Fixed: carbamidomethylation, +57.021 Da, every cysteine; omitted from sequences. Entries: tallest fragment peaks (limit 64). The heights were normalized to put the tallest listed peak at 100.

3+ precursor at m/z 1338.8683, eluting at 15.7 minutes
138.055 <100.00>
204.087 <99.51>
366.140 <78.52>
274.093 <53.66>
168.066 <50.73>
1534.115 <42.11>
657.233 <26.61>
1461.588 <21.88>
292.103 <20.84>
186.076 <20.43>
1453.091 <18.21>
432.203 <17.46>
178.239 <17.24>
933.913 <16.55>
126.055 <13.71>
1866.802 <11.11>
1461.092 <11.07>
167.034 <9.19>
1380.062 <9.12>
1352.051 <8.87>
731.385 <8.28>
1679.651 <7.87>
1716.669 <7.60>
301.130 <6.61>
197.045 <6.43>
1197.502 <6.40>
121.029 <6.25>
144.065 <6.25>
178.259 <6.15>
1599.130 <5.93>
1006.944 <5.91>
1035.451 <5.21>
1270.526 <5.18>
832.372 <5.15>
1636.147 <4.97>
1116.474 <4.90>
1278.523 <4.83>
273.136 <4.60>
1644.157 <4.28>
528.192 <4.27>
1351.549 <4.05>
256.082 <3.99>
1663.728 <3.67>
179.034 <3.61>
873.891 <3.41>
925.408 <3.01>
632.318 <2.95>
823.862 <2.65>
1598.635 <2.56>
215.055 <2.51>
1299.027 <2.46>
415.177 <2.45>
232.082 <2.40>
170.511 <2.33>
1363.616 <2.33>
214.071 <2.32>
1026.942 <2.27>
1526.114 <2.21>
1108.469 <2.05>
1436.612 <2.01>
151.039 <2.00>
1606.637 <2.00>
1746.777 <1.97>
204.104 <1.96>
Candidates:
  HYTN[+2350.8304]SSQDVTVPCR (fairly confident, 90%)
PTMs: an N-glycan of composition HexNAc4Hex5Fuc1NeuAc2 on N4
Molecular formula: C158H252N28O90S
Mass error: +2.7 ppm
Residues the ladder does not order: H1-Y2, T3-D8, T10-V11, P12-R14
Peak assignments:
138.055 <100.00> HexNAc fragment oxonium
204.087 <99.51> HexNAc oxonium
366.140 <78.52> HexHexNAc oxonium
274.093 <53.66> NeuAc-H2O oxonium
168.066 <50.73> HexNAc-2H2O oxonium
1534.115 <42.11> ?
657.233 <26.61> HexHexNAcNeuAc oxonium
1461.588 <21.88> ?
292.103 <20.84> NeuAc oxonium
186.076 <20.43> HexNAc-H2O oxonium
1453.091 <18.21> ?
432.203 <17.46> y3
178.239 <17.24> ?
933.913 <16.55> Y1 2+
126.055 <13.71> ?
1866.802 <11.11> Y1
1461.092 <11.07> ?
167.034 <9.19> ?
1380.062 <9.12> ?
1352.051 <8.87> ?
731.385 <8.28> y6
1679.651 <7.87> ?
1716.669 <7.60> ?
301.130 <6.61> b2
197.045 <6.43> ?
1197.502 <6.40> Y4 2+
121.029 <6.25> ?
144.065 <6.25> HexNAc fragment oxonium
178.259 <6.15> ?
1599.130 <5.93> ?
1006.944 <5.91> Y1+Fuc 2+
1035.451 <5.21> Y2 2+
1270.526 <5.18> ?
832.372 <5.15> Y0 2+
1636.147 <4.97> ?
1116.474 <4.90> ?
1278.523 <4.83> Y5 2+
273.136 <4.60> a2
1644.157 <4.28> ?
528.192 <4.27> Hex2HexNAc oxonium
1351.549 <4.05> ?
256.082 <3.99> ?
1663.728 <3.67> Y0
179.034 <3.61> ?
873.891 <3.41> ?
925.408 <3.01> ?
632.318 <2.95> y5
823.862 <2.65> ?
1598.635 <2.56> ?
215.055 <2.51> ?
1299.027 <2.46> ?
415.177 <2.45> y3-NH3
232.082 <2.40> ?
170.511 <2.33> ?
1363.616 <2.33> y12
214.071 <2.32> ?
1026.942 <2.27> ?
1526.114 <2.21> ?
1108.469 <2.05> Y2+Fuc 2+
1436.612 <2.01> ?
151.039 <2.00> ?
1606.637 <2.00> ?
1746.777 <1.97> ?
204.104 <1.96> ?

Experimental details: Sample origin: Homo sapiens. Sample details: material: blood plasma, purified IgG; clinical group: prostate carcinoma; extract: HILIC N-glycopeptide enrichment. Proteins were digested with trypsin. The instrument in this experiment was Orbitrap Fusion Lumos; ions were fragmented by HCD.